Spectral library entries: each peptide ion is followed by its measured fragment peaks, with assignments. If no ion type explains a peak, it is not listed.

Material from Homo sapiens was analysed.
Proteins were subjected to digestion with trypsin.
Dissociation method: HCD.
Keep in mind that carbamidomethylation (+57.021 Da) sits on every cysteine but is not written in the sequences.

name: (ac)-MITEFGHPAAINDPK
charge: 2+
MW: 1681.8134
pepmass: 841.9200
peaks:
m/z 110.0726 (I=11) "imm. H"
m/z 129.1034 (I=10) "y1-H2O"
m/z 147.1142 (I=9) "y1"
m/z 169.0983 (I=2) "int(PA)"
m/z 226.1570 (I=13) "y2-H2O"
m/z 231.0994 (I=4) "int(TE)"
m/z 240.1369 (I=4) "int(PAA)"
m/z 244.1674 (I=100) "y2"
m/z 287.1441 (I=14) "b2"
m/z 342.1565 (I=2) "int(FGH)"
m/z 370.1825 (I=18) "b3-H2O"
m/z 388.1938 (I=9) "b3"
m/z 473.2385 (I=7) "y4"
m/z 499.2262 (I=20) "b4-H2O"
m/z 517.2427 (I=8) "b4"
m/z 582.2915 (I=20) "int(PAAIND)"
m/z 583.8062 (I=2) "y11^2+"
m/z 586.3256 (I=2) "y5"
m/z 657.3567 (I=5) "y6"
m/z 664.3035 (I=5) "b5"
m/z 698.8513 (I=7) "y13^2+"
m/z 721.3282 (I=5) "b6"
m/z 728.3990 (I=2) "y7"
m/z 808.4172 (I=4) "y8-NH3"
m/z 825.4531 (I=42) "y8"
m/z 830.3922 (I=13) "a7"
m/z 858.3855 (I=17) "b7"
m/z 962.5052 (I=6) "y9"
m/z 1019.5310 (I=13) "y10"
m/z 1026.4803 (I=4) "b9"
m/z 1097.5197 (I=13) "b10"
m/z 1166.6077 (I=8) "y11"
m/z 1210.6010 (I=4) "b11"
m/z 1211.6135 (I=5) "b11 iso1"
m/z 1295.6466 (I=6) "y12"
m/z 1396.6859 (I=8) "y13"
m/z 1439.6747 (I=38) "b13"
ID confidence: very high

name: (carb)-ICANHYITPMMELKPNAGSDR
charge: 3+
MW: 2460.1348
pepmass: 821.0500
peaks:
m/z 175.1187 (I=21) "y1"
m/z 201.1050 (I=4) "int(PM-CO)"
m/z 212.1023 (I=5) "int(PN)"
m/z 215.1387 (I=2) "int(IT)"
m/z 229.1002 (I=5) "int(PM)"
m/z 242.1856 (I=7) "int(LK)"
m/z 252.1079 (I=2) "int(NH)"
m/z 261.0905 (I=7) "int(ME)"
m/z 283.1408 (I=3) "int(PNA)"
m/z 301.1288 (I=2) "int(HY)"
m/z 317.1260 (I=6) "b2"
m/z 346.1178 (I=2) "int(CAN)"
m/z 358.6694 (I=3) "y7^2+"
m/z 360.1425 (I=4) "int(PMM)"
m/z 422.7158 (I=6) "y8^2+"
m/z 434.1998 (I=4) "y4"
m/z 489.1787 (I=6) "int(PMME)"
m/z 499.7307 (I=3) "b8-H2O^2+"
m/z 505.2386 (I=4) "y5"
m/z 602.2632 (I=4) "int(PMMEL)"
m/z 619.2784 (I=5) "y6"
m/z 639.2653 (I=9) "b5"
m/z 698.3200 (I=4) "y7-H2O"
m/z 699.3046 (I=4) "y7-NH3"
m/z 716.3307 (I=100) "y7"
m/z 723.3506 (I=7) "y13^2+"
m/z 802.3207 (I=10) "b6"
m/z 844.4263 (I=17) "y8"
m/z 915.4114 (I=10) "b7"
m/z 957.5132 (I=10) "y9"
m/z 998.4523 (I=10) "b8-H2O"
m/z 1016.4579 (I=12) "b8"
m/z 1086.5564 (I=8) "y10"
m/z 1217.5865 (I=6) "y11"
m/z 1244.5476 (I=7) "b10"
m/z 1445.6787 (I=6) "y13"
m/z 1504.6351 (I=4) "b12"
ID confidence: very high

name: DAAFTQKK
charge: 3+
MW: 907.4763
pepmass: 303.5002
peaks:
m/z 115.0874 (I=12) "int(AA-CO)"
m/z 120.0817 (I=100) "imm. F"
m/z 129.1031 (I=31) "y1-H2O"
m/z 130.0869 (I=13) "y1-NH3"
m/z 143.0820 (I=7) "int(AA)"
m/z 147.1134 (I=15) "y1"
m/z 159.0773 (I=91) "a2"
m/z 187.0725 (I=24) "b2"
m/z 191.1189 (I=65) "int(AF-CO)"
m/z 219.1142 (I=15) "int(AF)"
m/z 230.1145 (I=18) "a3"
m/z 243.6561 (I=6) "y4-H2O^2+"
m/z 252.6622 (I=19) "y4^2+"
m/z 257.1970 (I=3) "y2-H2O"
m/z 275.2089 (I=23) "y2"
m/z 317.1902 (I=13) "y5-H2O^2+"
m/z 326.1965 (I=50) "y5^2+"
m/z 352.7104 (I=20) "y6-H2O^2+"
m/z 361.7150 (I=35) "y6^2+"
m/z 385.2571 (I=10) "y3-H2O"
m/z 386.2407 (I=12) "y3-NH3"
m/z 397.2314 (I=6) "y7^2+"
m/z 403.2693 (I=11) "y3"
m/z 486.3078 (I=4) "y4-H2O"
m/z 487.2940 (I=3) "y4-NH3"
m/z 504.3167 (I=93) "y4"
m/z 633.3765 (I=8) "y5-H2O"
m/z 651.3850 (I=25) "y5"
ID confidence: very high

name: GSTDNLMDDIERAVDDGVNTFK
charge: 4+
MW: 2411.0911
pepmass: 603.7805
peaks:
m/z 104.0530 (I=100) "imm. M"
m/z 117.0657 (I=7) "a2"
m/z 120.0807 (I=54) "imm. F"
m/z 129.1022 (I=69) "y1-H2O"
m/z 130.0862 (I=6) "y1-NH3"
m/z 145.0602 (I=16) "b2"
m/z 147.1124 (I=28) "y1"
m/z 216.0970 (I=6) "int(NT)"
m/z 217.0816 (I=7) "int(TD)"
m/z 230.0761 (I=5) "int(DN)"
m/z 231.0600 (I=6) "int(DD)"
m/z 294.1806 (I=30) "y2"
m/z 331.1251 (I=7) "int(TDN)"
m/z 395.2277 (I=16) "y3"
m/z 458.1516 (I=8) "b5-NH3"
m/z 475.1785 (I=10) "b5"
m/z 492.2454 (I=5) "y4-NH3"
m/z 509.2720 (I=40) "y4"
m/z 570.2532 (I=6) "b6-H2O"
m/z 571.2338 (I=21) "b6-NH3"
m/z 588.2592 (I=23) "b6"
m/z 665.3563 (I=8) "y6"
m/z 667.3236 (I=7) "y12-NH3^2+"
m/z 675.8342 (I=31) "y12^2+"
m/z 676.3334 (I=33) "y12^2+ iso1"
m/z 732.3730 (I=6) "y13^2+"
m/z 780.3909 (I=10) "y7"
m/z 789.8781 (I=26) "y14^2+"
m/z 838.3901 (I=9) "y15-H2O^2+"
m/z 847.4003 (I=76) "y15^2+"
m/z 895.4075 (I=8) "y8"
m/z 912.9084 (I=8) "y16^2+"
m/z 976.4763 (I=6) "y9-H2O"
ID confidence: very high

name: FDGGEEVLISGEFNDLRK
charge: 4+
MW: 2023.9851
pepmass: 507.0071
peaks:
m/z 102.0558 (I=34) "imm. E"
m/z 120.0815 (I=74) "imm. F"
m/z 129.1029 (I=29) "y1-H2O"
m/z 130.0872 (I=18) "y1-NH3"
m/z 145.0614 (I=17) "int(SG)"
m/z 147.1135 (I=35) "y1"
m/z 159.0771 (I=9) "int(GE-CO)"
m/z 173.1297 (I=15) "int(IS-CO)"
m/z 183.1131 (I=7) "int(IS-H2O)"
m/z 187.0721 (I=17) "int(GE)"
m/z 199.1814 (I=39) "int(LI-CO)"
m/z 201.1244 (I=22) "int(IS)"
m/z 227.1763 (I=10) "int(LI)"
m/z 229.1191 (I=7) "int(EV)"
m/z 230.0787 (I=8) "int(ND)"
m/z 235.1080 (I=7) "a2"
m/z 244.0937 (I=8) "int(GGE)"
m/z 258.1455 (I=10) "int(ISG)"
m/z 263.1030 (I=10) "b2"
m/z 274.1042 (I=19) "int(SGE)"
m/z 303.2140 (I=8) "y2"
m/z 316.1151 (I=8) "int(GEE)"
m/z 359.1203 (I=14) "int(DGGE)"
m/z 373.1373 (I=11) "int(GGEE)"
m/z 396.7234 (I=20) "y6^2+"
m/z 416.2997 (I=32) "y3"
m/z 489.7563 (I=37) "y8^2+"
m/z 524.2645 (I=7) "y9-H2O^2+"
m/z 524.7621 (I=7) "y9-NH3^2+"
m/z 531.3248 (I=10) "y4"
m/z 533.2719 (I=100) "y9^2+"
m/z 589.8148 (I=37) "y10^2+"
m/z 617.2224 (I=9) "b6-H2O"
m/z 635.2341 (I=15) "b6"
m/z 645.3725 (I=21) "y5"
m/z 734.3016 (I=14) "b7"
m/z 775.4057 (I=7) "y6-NH3"
m/z 792.4398 (I=33) "y6"
m/z 978.5029 (I=18) "y8"
m/z 1065.5365 (I=33) "y9"
ID confidence: very high